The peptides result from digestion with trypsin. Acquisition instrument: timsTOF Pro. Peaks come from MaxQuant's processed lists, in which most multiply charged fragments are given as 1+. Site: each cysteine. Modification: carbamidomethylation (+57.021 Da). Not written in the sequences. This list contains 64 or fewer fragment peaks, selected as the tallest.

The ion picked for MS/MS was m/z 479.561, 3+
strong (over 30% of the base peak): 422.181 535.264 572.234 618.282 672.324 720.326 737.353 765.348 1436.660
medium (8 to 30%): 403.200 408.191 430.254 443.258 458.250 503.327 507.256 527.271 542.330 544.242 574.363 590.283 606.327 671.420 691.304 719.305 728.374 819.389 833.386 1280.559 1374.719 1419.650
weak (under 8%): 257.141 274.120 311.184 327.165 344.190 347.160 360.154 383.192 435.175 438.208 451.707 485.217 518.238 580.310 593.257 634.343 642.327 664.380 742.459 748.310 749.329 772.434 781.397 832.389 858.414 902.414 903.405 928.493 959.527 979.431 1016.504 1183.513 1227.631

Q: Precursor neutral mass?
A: The neutral mass is 1435.661 Da, from (m/z − 1.00728) × 3.

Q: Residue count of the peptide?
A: It has 11 residues.

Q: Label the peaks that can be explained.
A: y3 +CSR 422.181, y4 +L 535.264, y5 +H 672.324, y6 +F 819.389, y7 +C 979.431, y9 +GF 1183.513, y10 +P 1280.559, b3 +RPG 311.184, b4 +F 458.250, b5 +C 618.282, b6 +F 765.348, b7 +H 902.414, b7++ 451.707, y4-NH3 518.238, a4 430.254, a5 590.283, a6 737.353, precursor 1436.660

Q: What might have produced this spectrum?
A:
#1 RPGFCFHLCSR | 0.99